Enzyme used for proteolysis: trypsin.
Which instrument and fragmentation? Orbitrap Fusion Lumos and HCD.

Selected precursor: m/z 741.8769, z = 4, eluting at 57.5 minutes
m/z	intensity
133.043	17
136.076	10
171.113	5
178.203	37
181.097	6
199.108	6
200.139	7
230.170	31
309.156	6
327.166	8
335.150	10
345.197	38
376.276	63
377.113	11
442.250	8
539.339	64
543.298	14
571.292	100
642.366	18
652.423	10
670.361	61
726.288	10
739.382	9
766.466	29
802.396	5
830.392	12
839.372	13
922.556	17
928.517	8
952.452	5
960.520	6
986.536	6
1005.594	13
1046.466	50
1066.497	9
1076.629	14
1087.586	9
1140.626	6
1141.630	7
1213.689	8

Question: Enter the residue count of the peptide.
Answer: 22 amino acid residues.

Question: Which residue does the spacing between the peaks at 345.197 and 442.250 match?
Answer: Gap of 97.053 observed, consistent with residue mass 97.053 for proline (P).

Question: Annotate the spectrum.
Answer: y1 at 376.276 | y2 at 539.339 | y3 at 652.423 | y4 at 766.466 | y6 at 922.556 | y8 at 1140.626 | b1 at 345.197 | b2 at 442.250 | b3 at 571.292 | b4 at 670.361 | b5 at 830.392 | b7 at 1046.466 | y7-CH4SO at 1005.594 | y8-CH4SO at 1076.629 | y9-CH4SO at 1213.689 | a3 at 543.298 | a4 at 642.366 | a5 at 802.396 | int PT-CO at 171.113 | int PT-H2O at 181.097 | int PT at 199.108 | int PTQ-H2O at 309.156 | int PTQ at 327.166 | int C[+57.0215]TD at 377.113 | imm(C(cam)) at 133.043 | imm(Y) at 136.076 | cleaved tag at 230.170 | y8 M+1 at 1141.630

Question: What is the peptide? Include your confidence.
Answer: [+229.1629]-DPEVC[+57.0215]TDPTQLTTHAM[+15.9949]GVNIYK[+229.1629]
P(correct): 0.99

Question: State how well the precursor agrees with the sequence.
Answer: The calculated value is m/z 741.8766, and the resulting error is +0.4 ppm.

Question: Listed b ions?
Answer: b1, b2, b3, b4, b5 and b7.